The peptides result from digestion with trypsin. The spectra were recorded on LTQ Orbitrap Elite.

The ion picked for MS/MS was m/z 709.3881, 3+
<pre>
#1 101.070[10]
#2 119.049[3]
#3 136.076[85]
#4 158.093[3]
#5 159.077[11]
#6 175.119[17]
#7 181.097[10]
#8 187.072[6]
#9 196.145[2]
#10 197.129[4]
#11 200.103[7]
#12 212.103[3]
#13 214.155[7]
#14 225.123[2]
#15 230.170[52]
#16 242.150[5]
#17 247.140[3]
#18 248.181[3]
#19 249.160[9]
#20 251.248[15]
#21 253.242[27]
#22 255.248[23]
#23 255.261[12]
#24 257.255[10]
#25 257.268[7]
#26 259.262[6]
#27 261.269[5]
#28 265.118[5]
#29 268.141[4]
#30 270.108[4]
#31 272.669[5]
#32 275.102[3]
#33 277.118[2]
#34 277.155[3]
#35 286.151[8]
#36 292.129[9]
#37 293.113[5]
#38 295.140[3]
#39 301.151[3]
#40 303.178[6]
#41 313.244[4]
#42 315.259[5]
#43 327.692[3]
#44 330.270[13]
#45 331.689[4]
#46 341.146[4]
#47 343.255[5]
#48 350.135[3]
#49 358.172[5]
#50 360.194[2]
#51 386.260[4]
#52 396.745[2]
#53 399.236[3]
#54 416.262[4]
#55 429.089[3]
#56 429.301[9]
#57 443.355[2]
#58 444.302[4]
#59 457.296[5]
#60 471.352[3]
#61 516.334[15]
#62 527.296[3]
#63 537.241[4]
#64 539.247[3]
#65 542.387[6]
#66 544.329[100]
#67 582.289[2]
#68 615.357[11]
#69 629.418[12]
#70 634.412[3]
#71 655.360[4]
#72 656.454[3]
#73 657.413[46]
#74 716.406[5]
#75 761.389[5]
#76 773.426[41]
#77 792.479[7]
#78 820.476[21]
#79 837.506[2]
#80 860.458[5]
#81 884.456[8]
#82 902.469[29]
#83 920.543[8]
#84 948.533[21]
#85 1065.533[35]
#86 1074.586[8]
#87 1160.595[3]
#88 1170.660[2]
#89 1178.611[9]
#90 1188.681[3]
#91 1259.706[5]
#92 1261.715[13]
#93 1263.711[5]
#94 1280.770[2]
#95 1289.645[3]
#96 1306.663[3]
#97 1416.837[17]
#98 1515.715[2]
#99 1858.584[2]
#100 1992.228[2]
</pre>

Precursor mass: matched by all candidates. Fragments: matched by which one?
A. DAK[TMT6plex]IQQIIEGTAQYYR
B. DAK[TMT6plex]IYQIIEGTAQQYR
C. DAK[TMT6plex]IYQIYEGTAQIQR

C, peptide DAK[TMT6plex]IYQIYEGTAQIQR. The b and y ions that match come to 5 for A, 10 for B and 16 for C.

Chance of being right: 0.99
Interpreted peaks: 544.329 is b3, 136.076 is Y immonium, 230.170 is cleaved tag, 657.413 is b4, 773.426 is y7, 1065.533 is y9, 902.469 is y8, 820.476 is b5, 948.533 is b6, 175.119 is y1, 516.334 is a3, 629.418 is a4, 615.357 is y5, 159.077 is a2, 101.070 is Q immonium, 1178.611 is y10, 249.160 is internal IY-CO, 292.129 is internal YQ, 429.301 is internal AK[TMT6plex], 920.543 is a6, 286.151 is y2-NH3, 884.456 is y8-H2O, 214.155 is internal QI-CO, 792.479 is a5, 200.103 is internal AQ, 303.178 is y2, 542.387 is internal AK[TMT6plex]I, 187.072 is b2, 716.406 is y6, 242.150 is internal QI, 265.118 is internal YE-CO, 358.172 is internal GTAQ, 293.113 is internal YE, 272.669 is b3++, 416.262 is y3, 399.236 is y3-NH3, 1306.663 is y11, 350.135 is internal YEG, 158.093 is y1-NH3, 634.412 is internal K[TMT6plex]IY, 471.352 is internal K[TMT6plex]I, 1160.595 is y10-H2O, 1289.645 is y11-NH3, 277.155 is internal IY, 301.151 is internal TAQ, 275.102 is internal YE-H2O, 443.355 is internal K[TMT6plex]I-CO